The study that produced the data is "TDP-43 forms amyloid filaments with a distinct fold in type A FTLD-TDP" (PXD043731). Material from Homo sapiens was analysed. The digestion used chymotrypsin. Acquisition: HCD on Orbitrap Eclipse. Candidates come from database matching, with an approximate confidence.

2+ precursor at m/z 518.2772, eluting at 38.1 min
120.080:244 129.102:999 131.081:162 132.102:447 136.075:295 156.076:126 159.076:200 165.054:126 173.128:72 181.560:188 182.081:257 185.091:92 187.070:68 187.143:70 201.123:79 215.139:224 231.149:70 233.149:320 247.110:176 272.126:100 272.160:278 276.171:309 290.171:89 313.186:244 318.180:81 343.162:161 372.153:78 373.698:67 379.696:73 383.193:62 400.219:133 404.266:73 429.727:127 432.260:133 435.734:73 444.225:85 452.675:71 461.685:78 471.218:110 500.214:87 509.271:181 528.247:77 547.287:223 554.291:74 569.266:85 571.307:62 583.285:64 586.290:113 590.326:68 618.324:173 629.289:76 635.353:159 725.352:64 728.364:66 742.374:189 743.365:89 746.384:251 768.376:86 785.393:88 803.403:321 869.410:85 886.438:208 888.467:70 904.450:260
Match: FKGVDAQGTL (confidence 0.99)
Monoisotopic mass: 1034.5397 Da
Precursor mass error: +0.2 ppm
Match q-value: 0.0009
Observed mass: 1034.540 Da
Specificity: one end was not made by the enzyme
Labelled peaks: 120.080: Imm-F, 131.081: int GT-CO, 132.102: y1+, 159.076: int GT, 187.070: int DA, 215.139: y2-H2O+, 233.149: y2+, 272.126: int GVD, 272.160: y3-H2O+, 276.171: b2+, 290.171: y3+, 343.162: int GVDA, 372.153: int DAQG, 373.698: b7++, 400.219: y4-H2O+, 404.266: a4+, 432.260: b4+, 435.734: y9-H2O++, 509.271: p-H2O++, 547.287: b5+, 590.326: a6+, 618.324: b6+, 742.374: y8-H2O+, 746.384: b7+, 785.393: b8-H2O+, 803.403: b8+, 886.438: b9-H2O+, 904.450: b9+